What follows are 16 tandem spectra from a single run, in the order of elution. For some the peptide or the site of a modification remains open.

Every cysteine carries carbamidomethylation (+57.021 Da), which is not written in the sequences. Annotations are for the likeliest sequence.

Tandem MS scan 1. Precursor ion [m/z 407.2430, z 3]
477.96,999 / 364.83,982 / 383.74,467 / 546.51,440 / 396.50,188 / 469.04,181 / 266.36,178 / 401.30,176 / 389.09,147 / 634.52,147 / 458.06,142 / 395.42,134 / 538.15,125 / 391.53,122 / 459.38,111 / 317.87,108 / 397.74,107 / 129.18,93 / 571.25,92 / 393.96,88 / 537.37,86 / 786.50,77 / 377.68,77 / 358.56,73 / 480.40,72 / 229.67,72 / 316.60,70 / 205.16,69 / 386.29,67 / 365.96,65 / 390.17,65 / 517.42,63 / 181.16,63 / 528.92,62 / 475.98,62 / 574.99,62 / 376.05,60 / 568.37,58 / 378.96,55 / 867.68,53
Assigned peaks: 181.16 [y3(2+) +ITK], 229.67 [y4(2+) +P], 786.50 [y7 +SIK], 393.96 [y7(2+)], 477.96 [y9(2+) +PA], 546.51 [y10(2+) +H], 364.83 [y10(3+)], 574.99 [y11(2+) +G], 383.74 [y11(3+)], 129.18 [b2 +AG], 266.36 [b3 +H], 634.52 [b7], 317.87 [b7(2+)], 537.37 [b11(2+)], 568.37 [y5-H2O], 469.04 [y9-H2O(2+)], 401.30 [prec-H2O(3+)]
Suggested sequence: AGHPASIKPITK
Probability: 0.99
Modifications: none | Theoretical neutral mass: 1218.7085 Da

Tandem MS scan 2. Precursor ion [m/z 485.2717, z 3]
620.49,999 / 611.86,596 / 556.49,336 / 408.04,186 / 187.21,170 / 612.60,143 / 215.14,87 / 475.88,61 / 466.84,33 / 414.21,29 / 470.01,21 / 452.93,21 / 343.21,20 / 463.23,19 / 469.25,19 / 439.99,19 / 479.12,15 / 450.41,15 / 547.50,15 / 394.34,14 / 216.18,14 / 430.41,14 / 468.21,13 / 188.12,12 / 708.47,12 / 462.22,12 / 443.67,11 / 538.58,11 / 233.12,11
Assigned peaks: 556.49 [y10(2+)], 620.49 [y11(2+) +Q], 414.21 [y11(3+)], 215.14 [b2 +TI], 408.04 [y11-H2O(3+)], 187.21 [a2]
Suggested sequence: TIQPVQSNKPVDK
Probability: 0.70

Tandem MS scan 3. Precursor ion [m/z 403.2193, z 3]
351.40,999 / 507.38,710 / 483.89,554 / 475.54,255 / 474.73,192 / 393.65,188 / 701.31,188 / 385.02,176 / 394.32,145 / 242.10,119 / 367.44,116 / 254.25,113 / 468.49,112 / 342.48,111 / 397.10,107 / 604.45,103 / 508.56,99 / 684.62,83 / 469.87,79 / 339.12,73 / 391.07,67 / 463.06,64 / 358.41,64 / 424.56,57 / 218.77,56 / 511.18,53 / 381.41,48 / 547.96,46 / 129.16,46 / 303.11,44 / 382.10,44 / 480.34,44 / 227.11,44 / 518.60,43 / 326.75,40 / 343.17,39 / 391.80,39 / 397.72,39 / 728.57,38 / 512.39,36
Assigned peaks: 701.31 [y6], 351.40 [y6(2+)], 483.89 [y9(2+) +PPA], 242.10 [b2 +KL], 339.12 [b3 +P], 218.77 [b4(2+) +P], 507.38 [b5 +A], 254.25 [b5(2+)], 604.45 [b6 +P], 367.44 [b7(2+) +E], 343.17 [y3-H2O], 474.73 [y9-H2O(2+)], 508.56 [b5 M+1]
Suggested sequence: KLPPAPENADR
Probability: 0.99
Modifications: none | Theoretical neutral mass: 1206.6357 Da

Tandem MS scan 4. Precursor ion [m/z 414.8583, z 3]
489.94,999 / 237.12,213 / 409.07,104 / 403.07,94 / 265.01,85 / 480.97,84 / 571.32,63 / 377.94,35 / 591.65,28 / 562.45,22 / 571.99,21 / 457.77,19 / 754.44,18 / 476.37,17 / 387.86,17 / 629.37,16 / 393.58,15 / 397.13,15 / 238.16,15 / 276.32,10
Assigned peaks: 754.44 [y6], 377.94 [y6(2+)], 489.94 [y8(2+) +SH], 571.32 [y9(2+) +Y], 265.01 [b2 +TY], 480.97 [y8-H2O(2+)], 562.45 [y9-H2O(2+)], 237.12 [a2], 409.07 [prec-H2O(3+)]
Suggested sequence: TYSHMM[Oxidation]SLTR
Probability: 0.55
Close rivals: TYSHM[Oxidation]MSLTR, 0.45
The site of the modification is ambiguous.

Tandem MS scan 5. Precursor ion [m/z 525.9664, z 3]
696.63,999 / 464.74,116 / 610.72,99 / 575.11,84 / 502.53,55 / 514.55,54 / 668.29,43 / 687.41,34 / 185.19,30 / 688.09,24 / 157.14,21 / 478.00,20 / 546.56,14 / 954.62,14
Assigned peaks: 954.62 [y9], 575.11 [y11(2+) +GH], 610.72 [y12(2+) +A], 668.29 [y13(2+) +N[Deamidated]], 696.63 [y14(2+) +G], 464.74 [y14(3+)], 502.53 [y15(3+) +L], 185.19 [b2 +AL], 687.41 [y14-H2O(2+)], 157.14 [a2]
Suggested sequence: ALGN[Deamidated]AGHPASIKPITK
Probability: 0.80

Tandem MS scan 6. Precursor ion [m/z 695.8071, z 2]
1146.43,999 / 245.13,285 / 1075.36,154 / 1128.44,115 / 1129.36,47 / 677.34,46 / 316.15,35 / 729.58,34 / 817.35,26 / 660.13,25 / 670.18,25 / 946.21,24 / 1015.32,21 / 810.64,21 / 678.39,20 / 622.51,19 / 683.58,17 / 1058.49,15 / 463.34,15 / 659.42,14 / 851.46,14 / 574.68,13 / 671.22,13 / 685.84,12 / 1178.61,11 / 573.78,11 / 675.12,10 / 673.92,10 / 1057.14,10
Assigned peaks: 245.13 [y2 +PE], 316.15 [y3 +A], 817.35 [b7], 1075.36 [b9 +EE], 1146.43 [b10 +A], 670.18 [b6-H2O], 1128.44 [b10-H2O]
Suggested sequence: VITMNEEEEAPE
Probability: 0.90
Modifications: none | Theoretical neutral mass: 1389.5970 Da

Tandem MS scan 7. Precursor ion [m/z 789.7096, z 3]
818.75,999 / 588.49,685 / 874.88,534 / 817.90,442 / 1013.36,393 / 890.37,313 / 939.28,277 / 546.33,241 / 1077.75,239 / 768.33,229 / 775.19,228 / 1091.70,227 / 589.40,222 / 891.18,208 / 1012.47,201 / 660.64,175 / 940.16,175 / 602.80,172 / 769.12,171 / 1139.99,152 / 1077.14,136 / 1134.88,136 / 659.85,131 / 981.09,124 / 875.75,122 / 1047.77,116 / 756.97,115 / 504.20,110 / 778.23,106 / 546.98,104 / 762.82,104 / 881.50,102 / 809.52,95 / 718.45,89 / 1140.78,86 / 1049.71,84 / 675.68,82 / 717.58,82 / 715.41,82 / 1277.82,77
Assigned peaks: 588.49 [y6], 1091.70 [y10], 546.33 [y10(2+)], 602.80 [y11(2+) +L], 659.85 [y12(2+) +N], 717.58 [y13(2+) +D], 817.90 [y15(2+) +SN], 874.88 [y16(2+) +I], 1012.47 [y18(2+) +M[Oxidation]E], 675.68 [y18(3+)], 1077.14 [y19(2+) +E], 718.45 [y19(3+)], 1134.88 [y20(2+) +N[Deamidated]], 756.97 [y20(3+)], 890.37 [b15(2+)], 881.50 [b15-H2O(2+)], 939.28 [y17(2+) or b16(2+)], 589.40 [y6 M+1]
Suggested sequence: VN[Deamidated]EM[Oxidation]EISNDNLPYKDPSGSIK
Probability: 0.40
Close rivals: VNEM[Oxidation]EISN[Deamidated]DNLPYKDPSGSIK, 0.35; VNEM[Oxidation]EISNDN[Deamidated]LPYKDPSGSIK, 0.10; VNEM[Oxidation]EISNDNLPYKDPSGSIK via the M+1 peak, 0.05

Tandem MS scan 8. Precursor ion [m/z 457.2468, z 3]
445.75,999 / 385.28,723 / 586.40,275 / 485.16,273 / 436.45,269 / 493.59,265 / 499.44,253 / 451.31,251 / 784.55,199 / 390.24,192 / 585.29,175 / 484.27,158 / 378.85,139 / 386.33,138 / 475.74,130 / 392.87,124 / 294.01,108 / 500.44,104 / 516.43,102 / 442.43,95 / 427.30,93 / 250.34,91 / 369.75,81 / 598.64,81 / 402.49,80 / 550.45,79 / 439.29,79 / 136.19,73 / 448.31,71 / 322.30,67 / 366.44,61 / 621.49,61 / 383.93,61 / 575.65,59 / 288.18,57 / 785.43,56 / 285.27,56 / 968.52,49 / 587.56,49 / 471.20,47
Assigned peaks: 288.18 [y2 +LR], 385.28 [y3 +P], 499.44 [y4 +N], 250.34 [y4(2+)], 586.40 [y5 +S], 294.01 [y5(2+)], 322.30 [b3 +AIH], 550.45 [b5 +LD], 621.49 [b6 +A], 784.55 [b7 +Y], 392.87 [b7(2+)], 436.45 [b8(2+) +S], 493.59 [b9(2+) +N], 598.64 [b11(2+) +PL], 366.44 [y6-H2O(2+)], 383.93 [b7-H2O(2+)], 427.30 [b8-H2O(2+)], 968.52 [b9-NH3], 484.27 [b9-H2O(2+)], 451.31 [prec-H2O(3+)], 136.19 [immonium Y], 386.33 [y3 M+1], 500.44 [y4 M+1], 587.56 [y5 M+1], 785.43 [b7 M+1]
Suggested sequence: AIHLDAYSNPLR
Probability: 0.99
Modifications: none | Theoretical neutral mass: 1368.7150 Da

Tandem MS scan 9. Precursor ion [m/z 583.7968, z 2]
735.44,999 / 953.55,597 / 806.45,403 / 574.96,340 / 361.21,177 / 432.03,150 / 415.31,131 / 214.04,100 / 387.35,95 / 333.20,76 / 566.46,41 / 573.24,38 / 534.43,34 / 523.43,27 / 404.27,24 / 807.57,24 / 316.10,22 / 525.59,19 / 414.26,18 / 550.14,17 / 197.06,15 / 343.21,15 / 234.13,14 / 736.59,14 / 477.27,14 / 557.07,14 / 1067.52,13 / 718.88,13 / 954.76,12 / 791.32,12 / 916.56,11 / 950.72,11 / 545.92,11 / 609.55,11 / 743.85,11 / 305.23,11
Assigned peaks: 234.13 [y2 +SK], 305.23 [y3 +A], 523.43 [y5 +FA], 735.44 [y7 +PD], 806.45 [y8 +A], 953.55 [y9 +F], 534.43 [y10(2+) +N], 214.04 [b2 +VN], 361.21 [b3 +F], 414.26 [b4-H2O], 415.31 [b4-NH3], 333.20 [a3], 404.27 [a4], 574.96 [prec-H2O(2+)], 736.59 [y7 M+1], 807.57 [y8 M+1]
Suggested sequence: VNFAPDFAASK
Probability: 0.99
Modifications: none | Theoretical neutral mass: 1165.5768 Da

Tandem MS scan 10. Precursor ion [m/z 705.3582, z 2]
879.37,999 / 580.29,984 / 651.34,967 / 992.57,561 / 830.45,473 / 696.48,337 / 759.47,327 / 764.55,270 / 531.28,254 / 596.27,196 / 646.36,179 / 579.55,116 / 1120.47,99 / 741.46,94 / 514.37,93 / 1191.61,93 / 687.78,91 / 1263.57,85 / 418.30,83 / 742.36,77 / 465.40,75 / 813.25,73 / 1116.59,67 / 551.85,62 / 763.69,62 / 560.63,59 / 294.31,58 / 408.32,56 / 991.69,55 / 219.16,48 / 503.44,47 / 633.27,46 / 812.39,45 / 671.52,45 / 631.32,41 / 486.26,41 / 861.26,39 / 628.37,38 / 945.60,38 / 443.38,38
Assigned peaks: 294.31 [y2 +FK], 408.32 [y3 +N], 465.40 [y4 +G], 580.29 [y5 +N[Deamidated]], 651.34 [y6 +A], 764.55 [y7 +I], 879.37 [y8 +D], 992.57 [y9 +L], 1120.47 [y10 +Q], 1191.61 [y11 +A], 596.27 [y11(2+)], 219.16 [b2 +FA], 418.30 [b4 +AQ], 531.28 [b5 +L], 646.36 [b6 +D], 759.47 [b7 +I], 830.45 [b8 +A], 945.60 [b9 +N[Deamidated]], 1116.59 [b11 +GN], 1263.57 [b12 +F], 633.27 [y6-H2O], 551.85 [y10-H2O(2+)], 514.37 [b5-NH3], 628.37 [b6-H2O], 741.46 [b7-H2O], 812.39 [b8-H2O], 503.44 [a5], 696.48 [prec-H2O(2+)]
Suggested sequence: FAAQLDIAN[Deamidated]GNFK
Probability: 0.95
Modifications: deamidation on N9 | Theoretical neutral mass: 1408.6987 Da

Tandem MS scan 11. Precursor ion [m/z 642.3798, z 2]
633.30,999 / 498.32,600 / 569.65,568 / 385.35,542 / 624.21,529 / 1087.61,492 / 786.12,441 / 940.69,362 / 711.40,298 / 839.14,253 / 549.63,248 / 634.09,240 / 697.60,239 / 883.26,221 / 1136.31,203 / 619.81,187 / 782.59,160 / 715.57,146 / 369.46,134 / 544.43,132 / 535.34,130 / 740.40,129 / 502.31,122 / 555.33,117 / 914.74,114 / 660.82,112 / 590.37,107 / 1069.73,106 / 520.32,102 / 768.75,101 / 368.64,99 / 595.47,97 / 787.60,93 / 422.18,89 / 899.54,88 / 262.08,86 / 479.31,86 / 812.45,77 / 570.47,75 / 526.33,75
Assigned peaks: 385.35 [y3 +PLR], 498.32 [y4 +L], 569.65 [y5 +A], 711.40 [y7 +AA], 782.59 [y8 +A], 940.69 [y10 +GT], 1087.61 [y11 +F], 544.43 [y11(2+)], 502.31 [b5], 715.57 [b8 +AAA], 899.54 [b10 +AL], 1069.73 [y11-H2O], 555.33 [b6-H2O], 633.30 [prec-H2O(2+)], 570.47 [y5 M+1]
Suggested sequence: PVFGTAAAALPLR
Probability: 0.99
Modifications: none | Theoretical neutral mass: 1282.7398 Da

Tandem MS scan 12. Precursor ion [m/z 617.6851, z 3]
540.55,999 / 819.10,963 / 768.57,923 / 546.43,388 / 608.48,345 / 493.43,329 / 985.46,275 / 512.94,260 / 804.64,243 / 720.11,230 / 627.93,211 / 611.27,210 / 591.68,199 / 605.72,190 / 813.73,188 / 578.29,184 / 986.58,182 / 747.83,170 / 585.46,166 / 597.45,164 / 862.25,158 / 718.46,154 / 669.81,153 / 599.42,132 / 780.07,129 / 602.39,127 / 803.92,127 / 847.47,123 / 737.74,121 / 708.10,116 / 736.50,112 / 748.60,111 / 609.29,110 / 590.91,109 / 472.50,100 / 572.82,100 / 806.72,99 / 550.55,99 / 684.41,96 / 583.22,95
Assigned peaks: 627.93 [y11(2+)], 684.41 [y12(2+) +L], 720.11 [y13(2+) +A], 768.57 [y14(2+) +P], 819.10 [y15(2+) +T], 546.43 [y15(3+)], 597.45 [b6]
Suggested sequence: TLTPALPETFHAAQLLK
Probability: 0.90
Modifications: none | Theoretical neutral mass: 1850.0302 Da

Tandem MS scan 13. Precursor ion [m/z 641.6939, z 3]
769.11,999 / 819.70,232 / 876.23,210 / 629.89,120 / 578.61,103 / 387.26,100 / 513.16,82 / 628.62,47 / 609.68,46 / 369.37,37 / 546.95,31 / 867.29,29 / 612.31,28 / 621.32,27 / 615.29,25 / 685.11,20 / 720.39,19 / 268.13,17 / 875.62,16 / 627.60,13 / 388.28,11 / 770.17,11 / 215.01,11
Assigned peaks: 628.62 [y11(2+)], 685.11 [y12(2+) +L], 769.11 [y14(2+) +PA], 513.16 [y14(3+)], 819.70 [y15(2+) +T], 546.95 [y15(3+)], 876.23 [y16(2+) +L], 387.26 [b4], 578.61 [y16-H2O(3+)], 369.37 [b4-H2O], 388.28 [b4 M+1]
Suggested sequence: ATLTPALPETFHAAQ[Deamidated]LLK
Probability: 0.75

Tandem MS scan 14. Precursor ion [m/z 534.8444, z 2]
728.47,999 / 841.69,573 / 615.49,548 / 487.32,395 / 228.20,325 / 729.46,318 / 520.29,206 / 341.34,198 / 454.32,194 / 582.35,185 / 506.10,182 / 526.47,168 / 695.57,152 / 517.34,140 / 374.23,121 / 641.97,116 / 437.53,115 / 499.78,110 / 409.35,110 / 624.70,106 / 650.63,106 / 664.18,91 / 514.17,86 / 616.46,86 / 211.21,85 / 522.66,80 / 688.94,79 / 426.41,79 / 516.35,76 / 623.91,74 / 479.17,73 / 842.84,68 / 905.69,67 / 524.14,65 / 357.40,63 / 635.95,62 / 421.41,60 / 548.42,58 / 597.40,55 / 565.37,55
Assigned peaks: 374.23 [y3 +NIK], 487.32 [y4 +L], 615.49 [y5 +Q], 728.47 [y6 +L], 841.69 [y7 +I], 421.41 [y7(2+)], 228.20 [b2 +LN], 341.34 [b3 +I], 454.32 [b4 +L], 582.35 [b5 +Q], 695.57 [b6 +L], 357.40 [y3-NH3], 597.40 [y5-H2O], 211.21 [b2-NH3], 565.37 [b5-NH3], 905.69 [b8-NH3], 426.41 [a4], 616.46 [y5 M+1], 729.46 [y6 M+1], 842.84 [y7 M+1]
Suggested sequence: LNILQLNIK
Probability: 0.99
Modifications: none | Theoretical neutral mass: 1067.6703 Da

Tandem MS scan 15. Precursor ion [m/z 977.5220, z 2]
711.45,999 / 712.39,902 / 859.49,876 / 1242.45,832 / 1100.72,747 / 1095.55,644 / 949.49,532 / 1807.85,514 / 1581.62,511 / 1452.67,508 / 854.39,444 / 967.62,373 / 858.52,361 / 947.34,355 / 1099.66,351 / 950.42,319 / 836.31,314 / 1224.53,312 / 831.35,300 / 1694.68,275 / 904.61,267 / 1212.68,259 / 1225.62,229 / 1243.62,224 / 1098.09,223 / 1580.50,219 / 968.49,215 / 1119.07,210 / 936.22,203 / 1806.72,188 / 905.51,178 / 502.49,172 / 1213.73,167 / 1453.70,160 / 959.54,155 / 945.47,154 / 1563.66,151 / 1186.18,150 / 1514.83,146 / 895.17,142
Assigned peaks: 502.49 [y4], 859.49 [y7 +M[Oxidation]PI], 1100.72 [y9 +LQ], 1514.83 [y13], 831.35 [y14(2+) +F], 854.39 [b7], 967.62 [b8 +L], 1095.55 [b9 +Q], 1242.45 [b10 +M[Oxidation]], 1452.67 [b12 +PI], 1581.62 [b13 +Q[Deamidated]], 1694.68 [b14 +L], 1807.85 [b15 +L], 836.31 [b7-H2O], 949.49 [b8-H2O], 1224.53 [b10-H2O], 1563.66 [b13-H2O], 950.42 [b8-H2O M+1], 1225.62 [b10-H2O M+1], 1243.62 [b10 M+1], 1453.70 [b12 M+1]
Suggested sequence: YEFATEILQM[Oxidation]PIQ[Deamidated]LLK
Probability: 0.90
Modifications: oxidation on M10 and deamidation on Q13 | Theoretical neutral mass: 1953.0169 Da

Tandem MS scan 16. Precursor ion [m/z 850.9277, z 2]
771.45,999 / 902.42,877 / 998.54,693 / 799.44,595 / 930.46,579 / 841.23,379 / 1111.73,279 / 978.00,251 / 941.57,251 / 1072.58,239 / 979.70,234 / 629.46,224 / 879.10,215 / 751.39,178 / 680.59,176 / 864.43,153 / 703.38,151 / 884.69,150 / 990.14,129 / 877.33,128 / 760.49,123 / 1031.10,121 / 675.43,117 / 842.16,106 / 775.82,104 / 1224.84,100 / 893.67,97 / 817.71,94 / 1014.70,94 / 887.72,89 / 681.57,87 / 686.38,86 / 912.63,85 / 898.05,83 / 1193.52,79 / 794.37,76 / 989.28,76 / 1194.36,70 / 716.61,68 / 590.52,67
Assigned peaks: no assignments
Suggested sequence: unknown

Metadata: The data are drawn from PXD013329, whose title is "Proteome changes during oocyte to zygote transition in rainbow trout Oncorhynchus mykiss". The sample derives from Oncorhynchus mykiss. Recorded for this sample: material: egg; extract: 1% SDS lysate, in-gel trypsin digest. Proteins were subjected to digestion with trypsin. The peptide ions were fragmented by CID; the mass spectrometer was LTQ Orbitrap Elite. Fragment masses are of low resolution, good to about 0.5 m/z.